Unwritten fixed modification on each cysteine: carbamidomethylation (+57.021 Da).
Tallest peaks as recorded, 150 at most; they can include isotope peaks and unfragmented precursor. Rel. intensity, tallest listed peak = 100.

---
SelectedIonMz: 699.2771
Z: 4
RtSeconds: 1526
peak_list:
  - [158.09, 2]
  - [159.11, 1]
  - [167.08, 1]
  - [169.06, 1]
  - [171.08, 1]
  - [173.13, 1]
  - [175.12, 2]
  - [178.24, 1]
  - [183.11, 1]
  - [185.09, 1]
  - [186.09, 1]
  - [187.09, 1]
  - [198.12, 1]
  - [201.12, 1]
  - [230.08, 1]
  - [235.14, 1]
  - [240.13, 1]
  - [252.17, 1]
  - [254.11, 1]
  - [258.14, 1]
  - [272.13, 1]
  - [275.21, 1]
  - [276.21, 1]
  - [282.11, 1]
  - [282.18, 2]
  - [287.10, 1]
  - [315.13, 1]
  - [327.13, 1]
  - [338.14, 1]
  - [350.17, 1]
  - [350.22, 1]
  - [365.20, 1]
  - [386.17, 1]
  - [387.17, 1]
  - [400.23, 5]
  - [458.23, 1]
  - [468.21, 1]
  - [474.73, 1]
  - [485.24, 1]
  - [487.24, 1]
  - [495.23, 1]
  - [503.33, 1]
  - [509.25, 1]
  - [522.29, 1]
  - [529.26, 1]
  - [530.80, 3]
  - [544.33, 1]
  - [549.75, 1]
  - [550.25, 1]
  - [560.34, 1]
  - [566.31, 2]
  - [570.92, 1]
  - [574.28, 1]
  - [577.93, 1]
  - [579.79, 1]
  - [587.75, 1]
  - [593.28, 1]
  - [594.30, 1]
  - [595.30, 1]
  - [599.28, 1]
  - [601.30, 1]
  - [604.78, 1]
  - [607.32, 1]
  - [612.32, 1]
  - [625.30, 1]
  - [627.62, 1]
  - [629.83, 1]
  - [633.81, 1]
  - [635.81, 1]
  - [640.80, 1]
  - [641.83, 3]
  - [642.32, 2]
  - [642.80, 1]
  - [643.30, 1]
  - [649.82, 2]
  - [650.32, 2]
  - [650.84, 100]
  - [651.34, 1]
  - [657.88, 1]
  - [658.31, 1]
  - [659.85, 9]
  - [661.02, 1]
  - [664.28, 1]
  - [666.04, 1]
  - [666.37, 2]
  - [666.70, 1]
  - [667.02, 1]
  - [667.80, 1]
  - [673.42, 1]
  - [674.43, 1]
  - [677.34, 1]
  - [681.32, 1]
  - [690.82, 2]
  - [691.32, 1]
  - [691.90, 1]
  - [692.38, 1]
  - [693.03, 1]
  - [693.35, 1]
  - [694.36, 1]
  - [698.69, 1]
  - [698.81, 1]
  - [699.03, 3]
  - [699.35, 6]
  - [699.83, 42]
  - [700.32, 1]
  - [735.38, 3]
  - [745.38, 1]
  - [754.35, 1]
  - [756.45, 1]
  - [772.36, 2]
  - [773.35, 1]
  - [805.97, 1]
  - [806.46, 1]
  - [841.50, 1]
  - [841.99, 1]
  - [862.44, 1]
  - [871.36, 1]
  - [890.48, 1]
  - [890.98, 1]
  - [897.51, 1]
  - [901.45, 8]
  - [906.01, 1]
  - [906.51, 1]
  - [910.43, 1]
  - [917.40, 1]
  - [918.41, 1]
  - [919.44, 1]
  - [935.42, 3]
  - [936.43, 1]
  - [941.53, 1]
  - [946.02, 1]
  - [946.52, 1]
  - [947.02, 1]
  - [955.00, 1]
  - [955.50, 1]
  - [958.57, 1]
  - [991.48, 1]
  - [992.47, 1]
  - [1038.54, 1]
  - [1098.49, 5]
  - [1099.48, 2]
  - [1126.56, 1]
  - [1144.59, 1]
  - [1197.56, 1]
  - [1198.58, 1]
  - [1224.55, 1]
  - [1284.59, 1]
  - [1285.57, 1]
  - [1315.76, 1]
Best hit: unknown

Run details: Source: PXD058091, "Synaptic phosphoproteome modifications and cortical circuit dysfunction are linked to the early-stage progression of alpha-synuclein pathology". The origin of the sample is Mus musculus. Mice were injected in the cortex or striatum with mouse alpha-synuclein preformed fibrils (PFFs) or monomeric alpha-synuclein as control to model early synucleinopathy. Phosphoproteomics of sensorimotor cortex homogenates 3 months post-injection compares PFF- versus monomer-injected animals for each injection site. Experimental condition: strain: C57; material: sensorimotor cortex homogenate; treatment: monomeric alpha-synuclein (control); time: 3 months post-injection; extract: phosphopeptide enrichment (PolyMAC). Digestion was done with trypsin. Peptides were fragmented with HCD and the spectra were recorded on Orbitrap Fusion Lumos.